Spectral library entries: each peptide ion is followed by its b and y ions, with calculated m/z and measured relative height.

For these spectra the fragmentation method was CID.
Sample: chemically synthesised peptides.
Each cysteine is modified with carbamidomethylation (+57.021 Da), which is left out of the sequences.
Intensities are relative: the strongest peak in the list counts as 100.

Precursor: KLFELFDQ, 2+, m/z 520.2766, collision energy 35
147.076: 3% "y1";
242.186: 11% "b2";
262.103: 66% "y2";
389.255: 29% "b3";
409.172: 64% "y3";
447.242: 4% "b7(2+)";
631.381: 87% "b5";
651.298: 21% "y5";
778.450: 100% "b6";
798.367: 14% "y6";
893.477: 46% "b7"

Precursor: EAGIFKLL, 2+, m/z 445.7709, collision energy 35
132.102: 8% "y1";
201.087: 3% "b2";
245.186: 6% "y2";
317.220: 1% "y5(2+)";
345.731: 4% "y6(2+)";
371.193: 16% "b4";
373.281: 25% "y3";
380.224: 2% "b7(2+)";
381.250: 1% "y7(2+)";
518.261: 1% "b5";
520.349: 100% "y4";
633.433: 1% "y5";
646.356: 2% "b6";
690.455: 11% "y6";
759.440: 7% "b7"

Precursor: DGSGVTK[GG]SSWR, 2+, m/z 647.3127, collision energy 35
260.088: 2% "b3";
317.109: 5% "b4";
361.198: 12% "y2";
389.204: 3% "y5(2+)";
416.178: 16% "b5";
439.728: 11% "y6(2+)";
448.230: 21% "y3";
489.262: 7% "y7(2+)";
517.225: 9% "b6";
517.773: 28% "y8(2+)";
535.262: 61% "y4";
560.257: 2% "b10(2+)";
561.289: 20% "y9(2+)";
589.799: 72% "y10(2+)";
759.363: 22% "b7";
777.400: 31% "y5";
846.395: 8% "b8";
878.448: 100% "y6";
933.427: 6% "b9";
977.516: 7% "y7";
1034.538: 7% "y8";
1119.506: 5% "b10"

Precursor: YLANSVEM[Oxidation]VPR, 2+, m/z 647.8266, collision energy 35
272.172: 61% "y2";
277.155: 35% "b2";
324.163: 2% "y5(2+)";
348.192: 19% "b3";
371.240: 16% "y3";
373.697: 4% "y6(2+)";
417.213: 9% "y7(2+)";
462.235: 17% "b4";
474.234: 9% "y8(2+)";
509.753: 45% "y9(2+)";
518.276: 34% "y4";
549.267: 18% "b5";
566.295: 11% "y10(2+)";
746.387: 57% "y6";
777.378: 7% "b7";
833.419: 56% "y7";
924.413: 8% "b8";
947.461: 68% "y8";
1018.499: 100% "y9";
1023.482: 42% "b9";
1120.534: 16% "b10";
1131.583: 1% "y10"